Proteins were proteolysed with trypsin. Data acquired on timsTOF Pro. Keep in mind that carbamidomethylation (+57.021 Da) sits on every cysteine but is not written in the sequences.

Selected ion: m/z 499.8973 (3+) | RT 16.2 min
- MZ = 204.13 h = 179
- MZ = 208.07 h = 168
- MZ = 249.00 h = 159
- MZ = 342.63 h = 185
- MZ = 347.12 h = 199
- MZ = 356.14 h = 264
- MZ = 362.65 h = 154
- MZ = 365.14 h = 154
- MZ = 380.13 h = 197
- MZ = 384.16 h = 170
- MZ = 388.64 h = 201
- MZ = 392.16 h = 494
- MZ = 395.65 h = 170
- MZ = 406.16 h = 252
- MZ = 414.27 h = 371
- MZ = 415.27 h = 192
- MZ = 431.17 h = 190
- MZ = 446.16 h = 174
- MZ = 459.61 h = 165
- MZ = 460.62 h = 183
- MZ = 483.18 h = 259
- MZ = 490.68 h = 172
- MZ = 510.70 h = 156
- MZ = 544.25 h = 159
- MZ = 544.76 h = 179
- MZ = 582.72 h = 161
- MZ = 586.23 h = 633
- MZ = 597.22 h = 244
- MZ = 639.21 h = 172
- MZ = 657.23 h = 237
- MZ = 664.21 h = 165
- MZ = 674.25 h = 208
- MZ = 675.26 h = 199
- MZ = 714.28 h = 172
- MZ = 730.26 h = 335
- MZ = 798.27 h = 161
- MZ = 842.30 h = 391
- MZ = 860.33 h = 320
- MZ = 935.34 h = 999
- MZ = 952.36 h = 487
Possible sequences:
1. WSHGYDNHSPIGK, fairly high
Modifications: none
Chemical formula: C67H92N20O20
Precursor mass error: -6.4 ppm
Explained intensity: 15%
Bond coverage: 4 of 12
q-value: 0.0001
Observed mass: 1496.670 Da
Peak annotations: 204.13 = y2, 414.27 = y4, 490.68 = b8-NH3(2+), 544.25 = y10(2+), 544.76 = y10(2+) iso1, 582.72 = b10-NH3(2+), 860.33 = b7